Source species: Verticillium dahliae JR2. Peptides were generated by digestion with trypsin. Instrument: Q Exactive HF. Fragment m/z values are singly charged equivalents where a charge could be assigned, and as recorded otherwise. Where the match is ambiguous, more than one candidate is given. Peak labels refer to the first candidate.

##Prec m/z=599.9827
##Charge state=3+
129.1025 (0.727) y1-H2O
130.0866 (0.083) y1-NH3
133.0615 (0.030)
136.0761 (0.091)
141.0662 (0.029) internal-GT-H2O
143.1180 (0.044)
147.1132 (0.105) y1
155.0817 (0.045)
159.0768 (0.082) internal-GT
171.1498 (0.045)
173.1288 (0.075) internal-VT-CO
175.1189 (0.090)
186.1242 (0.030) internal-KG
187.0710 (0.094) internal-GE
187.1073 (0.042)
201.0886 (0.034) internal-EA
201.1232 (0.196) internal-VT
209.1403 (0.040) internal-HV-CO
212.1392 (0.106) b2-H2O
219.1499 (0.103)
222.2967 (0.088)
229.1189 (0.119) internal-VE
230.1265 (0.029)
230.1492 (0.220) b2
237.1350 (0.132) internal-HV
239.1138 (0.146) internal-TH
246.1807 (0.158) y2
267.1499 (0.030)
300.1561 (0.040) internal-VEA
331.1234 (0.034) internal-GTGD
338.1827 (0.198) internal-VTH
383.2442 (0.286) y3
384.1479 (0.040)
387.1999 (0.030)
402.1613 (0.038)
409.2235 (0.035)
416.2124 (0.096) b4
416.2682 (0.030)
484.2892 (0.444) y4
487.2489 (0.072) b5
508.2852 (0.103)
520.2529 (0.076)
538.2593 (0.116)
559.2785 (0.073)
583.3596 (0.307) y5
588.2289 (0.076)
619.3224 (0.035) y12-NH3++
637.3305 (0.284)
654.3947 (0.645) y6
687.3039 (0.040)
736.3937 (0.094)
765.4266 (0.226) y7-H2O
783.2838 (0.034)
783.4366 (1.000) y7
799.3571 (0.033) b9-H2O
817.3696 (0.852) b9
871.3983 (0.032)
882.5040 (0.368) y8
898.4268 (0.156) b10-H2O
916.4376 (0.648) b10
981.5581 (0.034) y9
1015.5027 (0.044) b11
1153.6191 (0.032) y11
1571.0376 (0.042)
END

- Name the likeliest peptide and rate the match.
    TKGEAGTGDVVEAVTHVK | 99%

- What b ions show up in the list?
  b2, b4, b5, b9, b10 and b11.